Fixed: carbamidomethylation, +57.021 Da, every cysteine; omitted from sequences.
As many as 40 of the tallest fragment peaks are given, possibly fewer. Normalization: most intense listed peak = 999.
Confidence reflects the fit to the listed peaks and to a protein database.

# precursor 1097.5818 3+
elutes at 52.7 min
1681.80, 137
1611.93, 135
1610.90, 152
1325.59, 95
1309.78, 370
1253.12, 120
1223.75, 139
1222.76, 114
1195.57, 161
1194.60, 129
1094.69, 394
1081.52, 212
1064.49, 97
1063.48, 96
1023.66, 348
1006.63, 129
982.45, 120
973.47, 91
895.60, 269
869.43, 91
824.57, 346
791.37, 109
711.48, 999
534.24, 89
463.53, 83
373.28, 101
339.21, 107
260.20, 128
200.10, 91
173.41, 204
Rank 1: AMTTFSSQQVLMQAGVGMLSQAQALPQLILK
Estimated confidence: highly likely, 90%
Modifications: none; Monoisotopic mass: 3289.7237 Da; Precursor mass error: -0.0 ppm; Explained intensity: 76%; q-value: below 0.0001; Protein's organism: Ferrimicrobium acidiphilum; Precursor neutral mass: 3289.724 Da; Order not shown by the fragments: A1-Q9, M12-V16, G17-L19, P26-L28, L30-K31
Peak labels:
1681.80, 137 "n/a"
1611.93, 135 "n/a"
1610.90, 152 "y15"
1325.59, 95 "n/a"
1309.78, 370 "y12"
1253.12, 120 "n/a"
1223.75, 139 "y11 isotope"
1222.76, 114 "y11"
1195.57, 161 "n/a"
1194.60, 129 "b11"
1094.69, 394 "y10"
1081.52, 212 "b10"
1064.49, 97 "b10-NH3"
1063.48, 96 "b10-H2O"
1023.66, 348 "y9"
1006.63, 129 "y9-NH3"
982.45, 120 "b9"
973.47, 91 "n/a"
895.60, 269 "y8"
869.43, 91 "n/a"
824.57, 346 "y7"
791.37, 109 "n/a"
711.48, 999 "y6"
534.24, 89 "b5-H2O"
463.53, 83 "n/a"
373.28, 101 "y3"
339.21, 107 "n/a"
260.20, 128 "y2"
200.10, 91 "int(QA)"
173.41, 204 "n/a"

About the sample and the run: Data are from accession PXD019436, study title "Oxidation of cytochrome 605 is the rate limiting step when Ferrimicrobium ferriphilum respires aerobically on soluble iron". Sample species: Ferrimicrobium acidiphilum DSM 19497. Sample details: strain: DSM 19497; material: cells. Protease for the digest: trypsin. Measured on Orbitrap Fusion (HCD).